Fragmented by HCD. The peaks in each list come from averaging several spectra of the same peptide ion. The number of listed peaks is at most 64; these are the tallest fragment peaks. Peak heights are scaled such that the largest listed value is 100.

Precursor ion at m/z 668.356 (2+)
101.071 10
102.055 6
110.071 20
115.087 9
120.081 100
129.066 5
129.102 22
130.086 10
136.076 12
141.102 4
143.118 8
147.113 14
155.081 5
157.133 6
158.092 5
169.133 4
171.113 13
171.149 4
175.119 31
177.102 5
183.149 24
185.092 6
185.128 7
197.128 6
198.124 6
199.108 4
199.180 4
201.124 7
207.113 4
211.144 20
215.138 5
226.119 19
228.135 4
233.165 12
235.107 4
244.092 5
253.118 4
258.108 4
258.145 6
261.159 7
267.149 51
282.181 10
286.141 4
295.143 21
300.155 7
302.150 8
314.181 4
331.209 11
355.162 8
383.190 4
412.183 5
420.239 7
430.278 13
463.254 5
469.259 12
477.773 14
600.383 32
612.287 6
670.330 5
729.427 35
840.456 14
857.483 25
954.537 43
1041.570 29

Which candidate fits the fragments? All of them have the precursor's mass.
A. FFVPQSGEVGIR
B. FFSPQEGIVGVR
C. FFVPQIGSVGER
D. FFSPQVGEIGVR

B

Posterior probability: 0.99
Marked peaks:
y1	175.119
y3	331.209
y4	430.278
y6	600.383
y7	729.427
y8	857.483
y9	954.537
y9(2+)	477.773
y10	1041.570
b2	295.143
y1-17	158.092
y3-17	314.181
y8-17	840.456
y8-18(2+)	420.239
y9-17(2+)	469.259
a2	267.149
int(GI-28)	143.118
int(GI)	171.113
int(SP)	185.092
int(PQ-28)	198.124
int(FS-28)	207.113
int(PQ)	226.119
int(FS)	235.107
int(QE)	258.108
int(EGI)	300.155
int(PQE)	355.162
int(PQEG)	412.183
imm Q	101.071
imm E	102.055
imm F	120.081